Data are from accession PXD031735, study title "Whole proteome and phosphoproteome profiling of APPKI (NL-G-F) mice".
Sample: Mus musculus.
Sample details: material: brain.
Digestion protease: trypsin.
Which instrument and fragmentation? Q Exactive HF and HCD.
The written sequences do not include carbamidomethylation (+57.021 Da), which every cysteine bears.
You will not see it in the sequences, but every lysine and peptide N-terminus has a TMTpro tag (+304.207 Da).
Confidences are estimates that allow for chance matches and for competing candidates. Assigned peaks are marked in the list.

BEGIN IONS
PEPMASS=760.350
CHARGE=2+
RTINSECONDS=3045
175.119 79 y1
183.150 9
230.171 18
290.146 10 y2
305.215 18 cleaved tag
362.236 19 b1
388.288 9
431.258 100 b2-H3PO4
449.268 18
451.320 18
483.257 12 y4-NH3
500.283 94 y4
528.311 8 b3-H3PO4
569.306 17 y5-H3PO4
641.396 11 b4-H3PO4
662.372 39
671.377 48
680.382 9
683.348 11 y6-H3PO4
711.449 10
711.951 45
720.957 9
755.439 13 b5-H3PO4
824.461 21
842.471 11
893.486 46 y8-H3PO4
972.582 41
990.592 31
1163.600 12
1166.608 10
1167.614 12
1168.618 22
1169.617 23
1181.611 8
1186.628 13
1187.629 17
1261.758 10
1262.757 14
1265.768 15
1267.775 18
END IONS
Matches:
1. GS(+79.97)PLNS(+79.97)PLDR, 0.99
PTMs: phosphorylation on S2 and phosphorylation on S6 | Chemical formula: C52[13C]7H101N15[15N]2O25P2 | Monoisotopic mass: 1518.6805 Da | Intensity explained: 46% | Protein match: Protein phosphatase 1 regulatory subunit 29 (Elfn2, Q68FM6) | Location: 670-679 | Species: Mus musculus | Measured neutral mass: 1518.685 Da